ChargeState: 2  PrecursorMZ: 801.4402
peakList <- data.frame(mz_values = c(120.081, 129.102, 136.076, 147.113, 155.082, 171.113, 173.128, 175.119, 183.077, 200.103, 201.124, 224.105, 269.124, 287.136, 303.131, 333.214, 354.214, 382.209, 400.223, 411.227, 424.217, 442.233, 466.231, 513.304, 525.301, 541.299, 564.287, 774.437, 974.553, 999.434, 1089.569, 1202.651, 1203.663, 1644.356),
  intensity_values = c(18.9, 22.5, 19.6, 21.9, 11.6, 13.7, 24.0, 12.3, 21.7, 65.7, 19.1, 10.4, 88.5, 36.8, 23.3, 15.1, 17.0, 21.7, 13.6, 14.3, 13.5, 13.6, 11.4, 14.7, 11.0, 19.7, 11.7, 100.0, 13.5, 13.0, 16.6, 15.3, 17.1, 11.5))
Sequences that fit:
#1 AQSIIDSLPGSSLVSK | confident
Molecular formula: C69H120N18O25
Bonds covered: 8 of 15
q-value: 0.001
Precursor neutral mass: 1600.866 Da
Peak assignments: 129.102 = y1-H2O | 147.113 = y1 | 155.082 = int PG | 173.128 = int SI-CO | 183.077 = b2-NH3 | 200.103 = b2 | 201.124 = int SI | 269.124 = b3-H2O | 287.136 = b3 | 333.214 = y3 | 382.209 = b4-H2O | 400.223 = b4 | 442.233 = int PGSSL | 513.304 = b5 | 541.299 = int PGSSLV | 774.437 = y8 | 974.553 = y10

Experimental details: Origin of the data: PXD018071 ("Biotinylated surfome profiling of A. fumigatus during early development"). The biological source of the sample is Aspergillus fumigatus CEA10. Sample conditions: strain: CEA10; extract: SDS buffer extract. For digestion, trypsin was used. The instrument was Q Exactive HF.